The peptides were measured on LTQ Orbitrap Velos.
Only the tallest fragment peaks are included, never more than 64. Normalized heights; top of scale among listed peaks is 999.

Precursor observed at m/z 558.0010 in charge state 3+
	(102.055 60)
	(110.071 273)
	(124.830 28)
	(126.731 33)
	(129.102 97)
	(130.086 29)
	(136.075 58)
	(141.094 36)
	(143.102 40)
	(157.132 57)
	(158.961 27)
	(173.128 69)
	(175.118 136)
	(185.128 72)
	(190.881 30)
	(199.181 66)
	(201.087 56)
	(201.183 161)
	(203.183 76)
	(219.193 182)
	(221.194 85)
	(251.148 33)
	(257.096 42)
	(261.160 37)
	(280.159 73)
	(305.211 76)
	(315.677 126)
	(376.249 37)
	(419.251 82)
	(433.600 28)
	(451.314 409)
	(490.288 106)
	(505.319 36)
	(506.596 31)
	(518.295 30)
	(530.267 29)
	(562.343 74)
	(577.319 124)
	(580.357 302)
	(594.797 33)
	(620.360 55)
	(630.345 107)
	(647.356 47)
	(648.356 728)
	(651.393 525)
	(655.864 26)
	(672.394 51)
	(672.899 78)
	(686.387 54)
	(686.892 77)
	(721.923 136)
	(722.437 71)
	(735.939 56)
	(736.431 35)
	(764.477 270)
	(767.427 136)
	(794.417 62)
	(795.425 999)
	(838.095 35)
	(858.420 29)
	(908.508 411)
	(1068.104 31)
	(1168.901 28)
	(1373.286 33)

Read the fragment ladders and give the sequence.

The neutral mass calculated from the precursor m/z 558.0010 and charge 3+ is 1670.981 Da.

Stepping through the y ions from the C-terminus, beginning from water plus a proton (19.018):
y1 451.314: +432.296 = K(+304.21)
y2 580.357: +129.043 = E
y3 651.393: +71.036 = A
y4 764.477: +113.084 = L/I
Delta (MH+ - last y): 907.51 = an unassigned stretch

The b-ion series, read from the N-terminus, with a start of 1.007 (one proton):
b1 419.251: +418.244 = N with the terminal +304.21
b2 490.288: +71.037 = A
b3 577.319: +87.031 = S
b4 648.356: +71.037 = A
b5 795.425: +147.069 = F
b6 908.508: +113.083 = L/I

The peptide (itraq8)-NASAFIIAEK(itraq8) is the match, with a theoretical mass of 1670.982 Da. These steps cannot tell L from I.

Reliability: almost certain
What each peak is: y1 at 451.314, y2 at 580.357, y3 at 651.393, y4 at 764.477, b1 at 419.251, b2 at 490.288, b3 at 577.319, b4 at 648.356, b5 at 795.425, b6 at 908.508, y2-H2O at 562.343, b4-H2O at 630.345, a4 at 620.360, a5 at 767.427, internal IA-CO at 157.132, internal IA at 185.128, internal AE at 201.087, internal FI at 261.160, immonium E at 102.055, tag ion at 305.211